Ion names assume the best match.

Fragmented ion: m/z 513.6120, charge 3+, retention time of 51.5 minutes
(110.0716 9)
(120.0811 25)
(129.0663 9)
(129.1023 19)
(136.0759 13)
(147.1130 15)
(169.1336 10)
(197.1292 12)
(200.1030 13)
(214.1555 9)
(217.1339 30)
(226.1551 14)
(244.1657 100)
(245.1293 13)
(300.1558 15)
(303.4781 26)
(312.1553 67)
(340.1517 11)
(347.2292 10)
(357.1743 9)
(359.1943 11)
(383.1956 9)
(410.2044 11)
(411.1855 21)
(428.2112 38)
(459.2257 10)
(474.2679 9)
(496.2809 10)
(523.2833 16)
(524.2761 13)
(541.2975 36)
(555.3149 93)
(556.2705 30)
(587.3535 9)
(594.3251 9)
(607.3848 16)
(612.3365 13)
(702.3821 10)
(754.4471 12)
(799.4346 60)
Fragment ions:
mz,ion
147.1130,y1 +K
244.1657,y2 +P
359.1943,y3 +D
555.3149,y5 +PV
702.3821,y6 +F
799.4346,y7 +P
357.1743,b3 +QLD
428.2112,b4 +A
541.2975,b5 +I
612.3365,b6 +A
129.1023,y1-H2O
226.1551,y2-H2O
340.1517,b3-NH3
410.2044,b4-H2O
411.1855,b4-NH3
523.2833,b5-H2O
524.2761,b5-NH3
594.3251,b6-H2O
214.1555,a2
169.1336,internal PV-CO
197.1292,internal PV
200.1030,internal AQ
217.1339,internal PF-CO
245.1293,internal PF
300.1558,internal LDA
312.1553,internal PVD
459.2257,internal FPVD
120.0811,immonium F
Suggested sequence: QLDAIAQPFPVDPK 0.99
Molecular formula: C71H111N17O21 | Monoisotopic mass: 1537.8140 Da | Bond coverage: 10 of 13 | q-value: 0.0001

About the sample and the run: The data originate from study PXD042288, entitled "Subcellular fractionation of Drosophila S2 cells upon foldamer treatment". Taxonomy: Drosophila melanogaster. Conditions of this sample: material: cultured cells; medium: Schneider's Drosophila medium; time: 48 h. Peptides were produced with trypsin as the protease. Spectra from Q Exactive HF, fragmentation method HCD.